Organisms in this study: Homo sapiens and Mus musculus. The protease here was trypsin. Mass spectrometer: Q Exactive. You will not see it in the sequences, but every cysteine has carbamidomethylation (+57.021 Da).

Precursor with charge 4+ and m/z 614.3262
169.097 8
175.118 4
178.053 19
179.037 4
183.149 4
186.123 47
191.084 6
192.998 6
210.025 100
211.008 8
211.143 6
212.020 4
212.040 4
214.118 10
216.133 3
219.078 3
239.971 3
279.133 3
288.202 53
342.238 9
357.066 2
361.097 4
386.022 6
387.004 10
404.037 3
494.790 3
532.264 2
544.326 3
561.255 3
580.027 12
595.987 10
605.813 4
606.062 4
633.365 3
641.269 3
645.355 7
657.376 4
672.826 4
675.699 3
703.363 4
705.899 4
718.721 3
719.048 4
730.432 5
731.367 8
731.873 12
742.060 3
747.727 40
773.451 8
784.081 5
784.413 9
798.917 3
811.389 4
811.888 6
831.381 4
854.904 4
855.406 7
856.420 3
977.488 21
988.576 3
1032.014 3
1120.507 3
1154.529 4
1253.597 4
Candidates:
1) NVSEELDRTPPEVSKKLEDIR 99%
PTMs: none | Molecular formula: C104H176N30O38 | Mass error: -0.2 ppm | Matched intensity: 34% | Backbone bonds with an ion: 11 of 20
Peak labels:
288.202  y2
186.123  a2
747.727  y19³⁺
214.118  b2
773.451  y6
645.355  y5
175.118  y1
657.376  y11²⁺
705.899  y12²⁺
675.699  y17³⁺
988.576  y8
544.326  y9²⁺
718.721  y18³⁺
494.790  y8²⁺